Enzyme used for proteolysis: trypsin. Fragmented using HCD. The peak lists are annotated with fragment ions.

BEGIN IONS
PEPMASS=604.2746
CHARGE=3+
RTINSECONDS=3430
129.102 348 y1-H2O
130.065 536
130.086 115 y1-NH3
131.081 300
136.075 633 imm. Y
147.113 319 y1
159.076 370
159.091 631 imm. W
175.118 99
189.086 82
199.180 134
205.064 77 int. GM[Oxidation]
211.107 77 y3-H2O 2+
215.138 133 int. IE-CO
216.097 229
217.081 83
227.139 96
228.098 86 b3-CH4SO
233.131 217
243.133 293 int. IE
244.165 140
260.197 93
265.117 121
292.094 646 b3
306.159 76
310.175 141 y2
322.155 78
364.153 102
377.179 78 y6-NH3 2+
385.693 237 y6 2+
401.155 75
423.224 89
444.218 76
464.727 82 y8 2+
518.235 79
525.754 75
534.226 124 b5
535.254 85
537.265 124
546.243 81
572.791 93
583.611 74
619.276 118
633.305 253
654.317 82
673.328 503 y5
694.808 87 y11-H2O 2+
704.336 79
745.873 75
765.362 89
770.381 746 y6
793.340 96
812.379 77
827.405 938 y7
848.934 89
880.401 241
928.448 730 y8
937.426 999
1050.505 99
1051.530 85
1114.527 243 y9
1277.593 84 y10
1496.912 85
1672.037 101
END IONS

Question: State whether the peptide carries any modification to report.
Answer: Yes, this peptide has oxidation on M3.

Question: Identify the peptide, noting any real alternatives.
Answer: SGM[Oxidation]IEYWTGPPHEYK, probability 99%
Likely also present: SALGDDINFEK (2+, m/z 604.79): 159.076 (b2), 423.224 (y3), 537.265 (y4), 880.401 (y7), 937.426 (y8), 1050.505 (y9)